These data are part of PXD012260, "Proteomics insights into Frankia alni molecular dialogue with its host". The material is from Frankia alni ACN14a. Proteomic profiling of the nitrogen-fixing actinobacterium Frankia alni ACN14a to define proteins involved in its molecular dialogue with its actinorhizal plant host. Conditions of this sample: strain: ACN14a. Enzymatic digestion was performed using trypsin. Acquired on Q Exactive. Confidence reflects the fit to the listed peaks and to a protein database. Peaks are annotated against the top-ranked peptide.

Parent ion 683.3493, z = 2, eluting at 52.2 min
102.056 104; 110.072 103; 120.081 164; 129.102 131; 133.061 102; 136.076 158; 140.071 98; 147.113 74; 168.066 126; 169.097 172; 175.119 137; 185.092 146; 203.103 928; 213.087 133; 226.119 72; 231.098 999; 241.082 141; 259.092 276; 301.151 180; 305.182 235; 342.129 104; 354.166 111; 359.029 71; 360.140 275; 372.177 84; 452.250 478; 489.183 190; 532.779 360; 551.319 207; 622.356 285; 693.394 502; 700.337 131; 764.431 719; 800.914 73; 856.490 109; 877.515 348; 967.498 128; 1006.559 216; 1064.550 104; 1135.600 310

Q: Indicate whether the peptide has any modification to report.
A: No modification to report.

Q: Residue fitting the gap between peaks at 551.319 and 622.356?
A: Delta = 71.037; match: alanine (A) (residue mass 71.037).

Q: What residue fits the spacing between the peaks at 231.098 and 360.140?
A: The gap comes to 129.042. The residue that fits is glutamate (E), residue mass 129.043.

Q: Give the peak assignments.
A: immonium E = 102.056 | immonium F = 120.081 | y1-H2O+ = 129.102 | y1+ = 147.113 | a2+ = 203.103 | b2-H2O+ = 213.087 | b2+ = 231.098 | internal EE-H2O = 241.082 | internal EE = 259.092 | y3+ = 305.182 | b3-H2O+ = 342.129 | internal EEL-H2O = 354.166 | b3+ = 360.140 | internal EEL = 372.177 | y4+ = 452.250 | b4+ = 489.183 | y5+ = 551.319 | y6+ = 622.356 | y7+ = 693.394 | y8+ = 764.431 | y9+ = 877.515 | y10+ = 1006.559 | y11+ = 1135.600

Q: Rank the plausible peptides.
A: TEEELAAAVFGTK
Match confidence: 99%